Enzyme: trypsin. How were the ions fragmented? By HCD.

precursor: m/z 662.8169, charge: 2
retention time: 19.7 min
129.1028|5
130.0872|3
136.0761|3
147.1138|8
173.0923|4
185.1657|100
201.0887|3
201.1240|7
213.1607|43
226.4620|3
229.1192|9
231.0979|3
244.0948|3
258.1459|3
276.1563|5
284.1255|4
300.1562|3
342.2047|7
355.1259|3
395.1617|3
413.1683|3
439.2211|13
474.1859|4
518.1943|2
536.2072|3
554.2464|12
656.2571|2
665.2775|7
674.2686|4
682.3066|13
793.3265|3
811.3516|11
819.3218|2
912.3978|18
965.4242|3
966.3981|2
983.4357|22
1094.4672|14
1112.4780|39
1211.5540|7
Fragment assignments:
185.1657,a2
213.1607,b2
1112.4780,y9
983.4357,y8
912.3978,y7
1094.4672,y9-H2O
682.3066,y5
439.2211,y3
554.2464,y4
811.3516,y6
229.1192,internal VE
147.1138,y1
342.2047,b3
665.2775,y5-NH3
1211.5540,y10
201.1240,internal VE-CO
129.1028,y1-H2O
276.1563,y2
474.1859,internal TEQD
173.0923,internal AT
258.1459,y2-H2O
244.0948,internal QD
201.0887,internal EA
130.0872,y1-NH3
136.0761,imm Y
965.4242,y8-H2O
300.1562,internal VEA
231.0979,internal TE
Suggested sequence: IVEATEQDYEK
Estimated confidence: firm, 99%
Alternative assignments: -
Modified residues: none
Formula: C57H89N13O23
Precursor mass error: -0.1 ppm
Matched intensity: 91%
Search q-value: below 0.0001